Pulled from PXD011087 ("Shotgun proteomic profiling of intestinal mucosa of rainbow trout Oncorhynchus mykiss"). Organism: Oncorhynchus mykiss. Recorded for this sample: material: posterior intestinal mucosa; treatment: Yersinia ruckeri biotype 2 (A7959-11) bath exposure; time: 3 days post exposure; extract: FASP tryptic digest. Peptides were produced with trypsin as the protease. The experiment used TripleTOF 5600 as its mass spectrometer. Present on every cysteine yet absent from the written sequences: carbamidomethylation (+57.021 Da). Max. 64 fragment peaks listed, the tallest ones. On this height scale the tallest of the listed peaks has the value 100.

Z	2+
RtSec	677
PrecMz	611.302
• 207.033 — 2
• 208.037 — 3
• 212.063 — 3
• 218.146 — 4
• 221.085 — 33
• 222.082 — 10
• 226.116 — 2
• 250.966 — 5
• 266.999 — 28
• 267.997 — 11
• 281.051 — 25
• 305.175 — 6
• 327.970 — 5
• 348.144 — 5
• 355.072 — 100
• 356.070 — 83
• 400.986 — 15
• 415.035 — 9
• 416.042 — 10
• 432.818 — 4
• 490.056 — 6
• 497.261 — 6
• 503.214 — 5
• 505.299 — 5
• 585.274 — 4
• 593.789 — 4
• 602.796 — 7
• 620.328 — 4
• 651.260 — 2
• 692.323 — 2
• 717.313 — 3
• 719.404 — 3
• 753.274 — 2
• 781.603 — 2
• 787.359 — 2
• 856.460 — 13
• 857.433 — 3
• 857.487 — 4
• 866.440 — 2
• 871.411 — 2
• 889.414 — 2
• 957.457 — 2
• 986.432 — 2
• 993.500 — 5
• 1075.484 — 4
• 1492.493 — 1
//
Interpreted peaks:
856.460  y(8)
602.796  prec-NH3^2
497.261  y(9)^2
348.144  b(3)-H2O
503.214  b(4)
505.299  y(5)
993.500  y(9)
620.328  y(6)
218.146  y(2)
1075.484  b(10)
719.404  y(7)
212.063  b(2)-NH3
717.313  b(6)
986.432  b(9)-H2O
Possible peptides:
- NNHHVDSISAK	0.90
Modified residues: none | Monoisotopic mass: 1220.5898 Da | Share of listed intensity explained: 15% | Cleavages seen: 7 of 10 | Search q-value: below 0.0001